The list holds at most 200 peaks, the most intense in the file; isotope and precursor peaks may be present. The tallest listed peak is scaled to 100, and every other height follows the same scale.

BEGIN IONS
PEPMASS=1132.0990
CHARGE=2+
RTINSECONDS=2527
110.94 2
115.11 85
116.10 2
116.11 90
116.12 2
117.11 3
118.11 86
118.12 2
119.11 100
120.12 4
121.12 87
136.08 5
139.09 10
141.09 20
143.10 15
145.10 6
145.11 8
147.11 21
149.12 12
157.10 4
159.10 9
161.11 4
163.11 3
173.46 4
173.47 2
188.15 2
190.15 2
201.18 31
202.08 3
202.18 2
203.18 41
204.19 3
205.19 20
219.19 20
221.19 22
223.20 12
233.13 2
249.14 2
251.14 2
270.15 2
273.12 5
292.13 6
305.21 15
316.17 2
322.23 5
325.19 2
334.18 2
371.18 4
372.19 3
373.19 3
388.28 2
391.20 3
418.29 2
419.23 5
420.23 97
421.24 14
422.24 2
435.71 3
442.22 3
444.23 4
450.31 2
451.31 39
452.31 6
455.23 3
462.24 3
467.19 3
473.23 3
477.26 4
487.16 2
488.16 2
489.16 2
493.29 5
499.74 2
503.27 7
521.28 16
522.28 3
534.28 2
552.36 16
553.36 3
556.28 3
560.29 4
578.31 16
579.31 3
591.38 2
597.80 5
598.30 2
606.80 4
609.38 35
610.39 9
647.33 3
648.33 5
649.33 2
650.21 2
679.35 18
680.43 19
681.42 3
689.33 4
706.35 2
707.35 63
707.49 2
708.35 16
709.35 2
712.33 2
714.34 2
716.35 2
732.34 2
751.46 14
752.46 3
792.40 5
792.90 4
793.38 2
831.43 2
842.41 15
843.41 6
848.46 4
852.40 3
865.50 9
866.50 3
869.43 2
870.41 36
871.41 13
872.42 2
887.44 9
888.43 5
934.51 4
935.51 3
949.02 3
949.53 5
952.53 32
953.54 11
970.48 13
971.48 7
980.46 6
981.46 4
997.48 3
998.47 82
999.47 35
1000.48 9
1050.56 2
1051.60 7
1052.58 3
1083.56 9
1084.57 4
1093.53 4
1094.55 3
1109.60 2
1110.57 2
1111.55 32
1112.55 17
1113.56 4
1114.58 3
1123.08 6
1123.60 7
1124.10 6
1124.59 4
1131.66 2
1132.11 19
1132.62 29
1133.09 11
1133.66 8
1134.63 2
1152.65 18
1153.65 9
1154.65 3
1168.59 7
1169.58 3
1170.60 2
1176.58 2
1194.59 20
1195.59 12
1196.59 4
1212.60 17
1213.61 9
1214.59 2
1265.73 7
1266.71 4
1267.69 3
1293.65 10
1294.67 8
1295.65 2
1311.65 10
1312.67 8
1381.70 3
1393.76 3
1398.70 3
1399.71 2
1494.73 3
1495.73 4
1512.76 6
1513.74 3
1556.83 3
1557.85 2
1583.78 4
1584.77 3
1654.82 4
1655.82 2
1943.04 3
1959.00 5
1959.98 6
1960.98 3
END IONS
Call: [+304.2054]-DTGEYQITVSNAAGTK[+304.2054] - 0.99
Modifications: an iTRAQ 8-plex tag on the N-terminus and an iTRAQ 8-plex tag on K16 | Molecular formula: C83[13C]14H159N25[15N]2O34 | Calculated monoisotopic mass: 2262.1953 Da | Share of listed intensity explained: 70% | Bonds covered: 15 of 15 | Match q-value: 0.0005 | Residues the ladder does not order: none
Peak labels: 115.11 -> reporter, 116.10 -> reporter, 116.11 -> reporter, 116.12 -> reporter, 117.11 -> reporter, 118.11 -> reporter, 118.12 -> reporter, 119.11 -> reporter, 120.12 -> reporter, 121.12 -> reporter, 136.08 -> immonium Y, 202.08 -> SN internal, 273.12 -> SNA internal, 292.13 -> YQ internal, 305.21 -> cleaved tag, 372.19 -> VSNA internal, 420.23 -> b1, 421.24 -> b1 M+1, 422.24 -> b1 M+2, 451.31 -> y1, 452.31 -> y1 M+1, 493.29 -> a2, 503.27 -> b2-H2O, 521.28 -> b2, 522.28 -> b2 M+1, 552.36 -> y2, 553.36 -> y2 M+1, 560.29 -> b3-H2O, 578.31 -> b3, 579.31 -> b3 M+1, 591.38 -> y3-H2O, 609.38 -> y3, 610.39 -> y3 M+1, 679.35 -> a4, 680.43 -> y4, 689.33 -> b4-H2O, 707.35 -> b4, 708.35 -> b4 M+1, 709.35 -> b4 M+2, 751.46 -> y5, 752.46 -> y5 M+1, 842.41 -> a5, 843.41 -> a5 M+1, 852.40 -> b5-H2O, 865.50 -> y6, 866.50 -> y6 M+1, 870.41 -> b5, 871.41 -> b5 M+1, 934.51 -> y7-H2O, 935.51 -> y7-H2O M+1, 952.53 -> y7, 953.54 -> y7 M+1, 970.48 -> a6, 971.48 -> a6 M+1, 980.46 -> b6-H2O, 981.46 -> b6-H2O M+1, 998.47 -> b6, 999.47 -> b6 M+1, 1000.48 -> b6 M+2, 1051.60 -> y8, 1083.56 -> a7, 1084.57 -> a7 M+1, 1093.53 -> b7-H2O, 1111.55 -> b7, 1112.55 -> b7 M+1, 1113.56 -> b7 M+2, 1123.08 -> precursor-H2O(2+), 1134.63 -> y9-H2O, 1152.65 -> y9, 1153.65 -> y9 M+1, 1154.65 -> y9 M+2, 1194.59 -> b8-H2O, 1195.59 -> b8-H2O M+1, 1196.59 -> b8-H2O M+2, 1212.60 -> b8, 1213.61 -> b8 M+1, 1265.73 -> y10, 1293.65 -> b9-H2O, 1294.67 -> b9-H2O M+1, 1311.65 -> b9, 1398.70 -> b10, 1399.71 -> b10 M+1, 1494.73 -> b11-H2O, 1495.73 -> b11-H2O M+1, 1512.76 -> b11, 1583.78 -> b12, 1584.77 -> b12 M+1, 1654.82 -> b13, 1655.82 -> b13 M+1

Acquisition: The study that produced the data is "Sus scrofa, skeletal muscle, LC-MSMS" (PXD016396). Sample from Sus scrofa domesticus. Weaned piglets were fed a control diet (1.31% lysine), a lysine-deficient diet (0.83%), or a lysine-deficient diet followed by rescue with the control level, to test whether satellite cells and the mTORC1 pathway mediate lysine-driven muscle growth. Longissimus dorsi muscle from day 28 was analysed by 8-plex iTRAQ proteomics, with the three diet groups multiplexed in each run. Sample conditions: run type: fraction series; strain: Duroc x Landrace x Large White crossbred; material: longissimus dorsi skeletal muscle; multiplexed diets: control (1.31% lysine), lysine deficiency (0.83% lysine), lysine rescue, pooled reference; fraction: 10. Proteins were subjected to digestion with trypsin. Spectra from Orbitrap Fusion, fragmentation method HCD.